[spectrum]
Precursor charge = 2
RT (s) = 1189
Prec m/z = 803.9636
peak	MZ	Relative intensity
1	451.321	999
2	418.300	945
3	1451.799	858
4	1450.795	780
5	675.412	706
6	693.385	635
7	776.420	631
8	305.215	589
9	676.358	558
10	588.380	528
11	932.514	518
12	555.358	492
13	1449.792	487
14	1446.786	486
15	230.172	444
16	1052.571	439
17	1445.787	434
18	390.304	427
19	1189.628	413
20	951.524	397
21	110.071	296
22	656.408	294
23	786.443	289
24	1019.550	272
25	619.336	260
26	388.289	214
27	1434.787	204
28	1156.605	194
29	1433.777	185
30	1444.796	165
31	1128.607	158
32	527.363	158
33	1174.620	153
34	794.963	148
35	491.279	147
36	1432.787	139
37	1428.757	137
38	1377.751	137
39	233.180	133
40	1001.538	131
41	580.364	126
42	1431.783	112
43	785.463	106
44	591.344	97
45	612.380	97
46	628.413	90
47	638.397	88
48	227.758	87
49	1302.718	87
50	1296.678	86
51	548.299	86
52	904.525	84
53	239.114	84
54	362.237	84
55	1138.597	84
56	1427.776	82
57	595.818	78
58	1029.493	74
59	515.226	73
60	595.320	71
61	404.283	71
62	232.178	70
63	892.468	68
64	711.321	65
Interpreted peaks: y(1) = 451.321, y(2) = 588.380, y(3) = 675.412, y(5) = 951.524, y(6) = 1052.571, y(7) = 1189.628, y(7)^2+ = 595.320, b(1) = 418.300, b(2) = 555.358, b(3) = 656.408, b(5) = 932.514, b(6) = 1019.550, b(7) = 1156.605, y(4)-18 = 786.443, b(3)-18 = 638.397, b(4)-18 = 785.463, b(6)-18 = 1001.538, b(7)-18 = 1138.597, a(1) = 390.304, a(2) = 527.363, a(3) = 628.413, a(5) = 904.525, a(7) = 1128.607, prec-18^2+ = 794.963, internal HT = 239.114, internal HTFE = 515.226, immonium H = 110.071, tag ion = 305.215, y(7)^2+ 13C = 595.818
Possible sequences:
1) [TMTpro]-LHTFESHK[TMTpro] (confident, 98%)
PTMs: a TMTpro tag on the N-terminus and a TMTpro tag on K8
Calculated mass: 1605.9124 Da
Explained intensity: 52%
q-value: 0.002
Protein match: Histone-binding protein RBBP7 (RBBP7, Q16576)
Taxon: Homo sapiens
Observed mass: 1605.913 Da
Order not fixed by the main ion series: F4-E5

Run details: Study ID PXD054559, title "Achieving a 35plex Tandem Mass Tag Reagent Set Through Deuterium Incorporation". Species of origin: Homo sapiens. Sample details: material: cells. The digesting enzyme was trypsin. Spectra were acquired by HCD fragmentation.